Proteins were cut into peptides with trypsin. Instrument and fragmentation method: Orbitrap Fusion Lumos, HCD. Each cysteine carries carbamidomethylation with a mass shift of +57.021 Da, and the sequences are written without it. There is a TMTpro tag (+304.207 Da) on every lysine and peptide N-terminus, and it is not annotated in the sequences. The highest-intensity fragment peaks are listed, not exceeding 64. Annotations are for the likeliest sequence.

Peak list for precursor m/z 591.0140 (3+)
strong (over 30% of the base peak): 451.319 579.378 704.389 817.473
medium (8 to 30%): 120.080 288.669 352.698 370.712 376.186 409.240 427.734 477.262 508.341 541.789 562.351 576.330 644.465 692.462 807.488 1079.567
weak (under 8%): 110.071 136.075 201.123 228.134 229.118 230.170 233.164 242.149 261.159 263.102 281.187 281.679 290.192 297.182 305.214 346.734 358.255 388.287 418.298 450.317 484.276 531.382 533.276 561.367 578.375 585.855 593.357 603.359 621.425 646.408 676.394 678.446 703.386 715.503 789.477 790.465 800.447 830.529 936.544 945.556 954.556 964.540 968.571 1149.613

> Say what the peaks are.
- 451.319: y1
- 579.378: y2
- 290.192: y2++
- 692.462: y3
- 346.734: y3++
- 807.488: y4
- 954.556: y5
- 477.262: b2
- 576.330: b3
- 704.389: b4
- 817.473: b5
- 964.540: b6
- 1079.567: b7
- 561.367: y2-H2O
- 562.351: y2-NH3
- 281.679: y2-NH3++
- 789.477: y4-H2O
- 790.465: y4-NH3
- 936.544: y5-H2O
- 800.447: b5-NH3
- 676.394: a4
- 201.123: internal DL-CO
- 228.134: internal VQ
- 229.118: internal DL
- 233.164: internal LF-CO
- 242.149: internal QL
- 261.159: internal LF
- 263.102: internal FD
- 376.186: internal LFD
- 120.080: imm F
- 305.214: intact tag

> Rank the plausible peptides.
GDVQLFDLQK
Certainty: 0.99

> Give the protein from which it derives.
Cytoplasmic dynein 2 intermediate chain 2 (DYNC2I2, Q96EX3), residues 458 to 467.

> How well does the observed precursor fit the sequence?
The error is +1.6 ppm, given a calculated m/z of 591.0130.

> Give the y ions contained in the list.
y1, y2, y3, y4 and y5.

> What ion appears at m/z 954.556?
For m/z 954.556, the assignment is y5: the last 5 residues (FDLQK), charge 1+.